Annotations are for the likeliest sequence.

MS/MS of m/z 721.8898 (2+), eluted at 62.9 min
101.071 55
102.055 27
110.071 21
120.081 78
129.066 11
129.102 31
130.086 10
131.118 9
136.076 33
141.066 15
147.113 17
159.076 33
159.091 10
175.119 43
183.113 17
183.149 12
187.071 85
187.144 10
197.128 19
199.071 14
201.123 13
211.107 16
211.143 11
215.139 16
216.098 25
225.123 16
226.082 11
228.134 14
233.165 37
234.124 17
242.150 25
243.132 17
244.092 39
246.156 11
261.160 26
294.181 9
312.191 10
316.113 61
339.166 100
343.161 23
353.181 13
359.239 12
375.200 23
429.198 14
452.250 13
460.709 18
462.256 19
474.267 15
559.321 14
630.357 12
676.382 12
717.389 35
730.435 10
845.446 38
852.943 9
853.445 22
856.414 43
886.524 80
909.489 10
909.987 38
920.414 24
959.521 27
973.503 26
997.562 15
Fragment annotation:
- 147.113: y1
- 462.256: y4
- 676.382: y6
- 886.524: y8
- 187.071: b2
- 316.113: b3
- 429.198: b4
- 129.102: y1-H2O
- 130.086: y1-NH3
- 997.562: y9-NH3
- 159.076: a2
- 294.181: internal PLT-H2O
- 312.191: internal PLT
- 101.071: Imm-Q
- 102.055: Imm-E
Best hit: GEELQPLTLSLDK - very high
Formula: C63H107N15O23
Theoretical neutral mass: 1441.7664 Da
Intensity explained: 30%
Cleavages seen: 7 of 12
Species: Drosophila melanogaster
Order taken from the database: G1-E2, P6-L7, T8-L9, S10-D12

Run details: Organism: Drosophila melanogaster. Peptides were produced with trypsin as the protease. Fragment spectra were generated by HCD and measured on Q Exactive.